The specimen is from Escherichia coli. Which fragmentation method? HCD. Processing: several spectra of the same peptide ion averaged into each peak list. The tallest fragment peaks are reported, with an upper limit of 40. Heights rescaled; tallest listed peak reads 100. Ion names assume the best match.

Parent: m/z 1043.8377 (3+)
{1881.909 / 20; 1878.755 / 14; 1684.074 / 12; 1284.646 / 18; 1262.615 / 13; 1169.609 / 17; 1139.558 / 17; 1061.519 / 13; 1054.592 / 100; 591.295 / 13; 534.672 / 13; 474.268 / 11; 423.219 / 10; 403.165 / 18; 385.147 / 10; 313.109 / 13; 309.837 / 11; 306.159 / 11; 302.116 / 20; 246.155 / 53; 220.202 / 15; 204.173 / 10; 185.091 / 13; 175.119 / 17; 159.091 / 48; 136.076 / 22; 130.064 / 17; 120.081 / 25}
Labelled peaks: Imm-F at 120.081; Imm-W at 159.091; y1 at 175.119; y2 at 246.155; b3-H2O at 302.116; b4-H2O at 403.165; y4 at 474.268; y9 at 1054.592; y10 at 1169.609; y11 at 1284.646
Possible peptides:
* MSTTWFVGADWLAEHIDDPEIQIIDAR 60%
* another sequence or form 40%